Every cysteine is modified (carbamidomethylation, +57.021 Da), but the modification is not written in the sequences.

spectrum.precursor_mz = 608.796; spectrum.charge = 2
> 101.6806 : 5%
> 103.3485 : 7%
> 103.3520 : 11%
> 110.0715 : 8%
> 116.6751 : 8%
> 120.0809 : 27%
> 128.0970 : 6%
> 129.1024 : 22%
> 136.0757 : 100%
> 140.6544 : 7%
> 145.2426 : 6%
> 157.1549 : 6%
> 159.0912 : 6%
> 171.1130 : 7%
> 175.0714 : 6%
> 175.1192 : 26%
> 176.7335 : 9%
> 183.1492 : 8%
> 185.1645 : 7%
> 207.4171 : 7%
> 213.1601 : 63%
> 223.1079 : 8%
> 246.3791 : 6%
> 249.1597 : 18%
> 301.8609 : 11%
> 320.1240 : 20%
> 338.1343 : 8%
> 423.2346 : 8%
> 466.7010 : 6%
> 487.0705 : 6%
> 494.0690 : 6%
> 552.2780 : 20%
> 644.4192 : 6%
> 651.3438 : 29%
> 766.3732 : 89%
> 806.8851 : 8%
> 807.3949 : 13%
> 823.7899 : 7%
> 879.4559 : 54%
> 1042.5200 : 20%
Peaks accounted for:
175.1192: y1 +R
423.2346: y3 +TF
552.2780: y4 +E
651.3438: y5 +V
766.3732: y6 +D
879.4559: y7 +L
1042.5200: y8 +Y
175.0714: b2 +SS
338.1343: b3 +Y
320.1240: b3-H2O
120.0809: immonium F
136.0757: immonium Y
Matches: {"SSYLDVETFR": "almost certain"}
Chemical formula: C54H81N13O19; Monoisotopic mass: 1215.5772 Da; Share of listed intensity explained: 59%; Cleavages seen: 7 of 9; Neutral mass: 1215.577 Da; Order not fixed by the main ion series: T8-F9

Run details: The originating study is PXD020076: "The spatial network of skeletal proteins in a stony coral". Biological source: Stylophora pistillata. Conditions of this sample: material: skeleton (cleaned skeletal powder); treatment: BS3 cross-linking; extract: EDTA-soluble skeletal organic matrix. The digestion used trypsin. For these measurements the instrument was Q Exactive HF.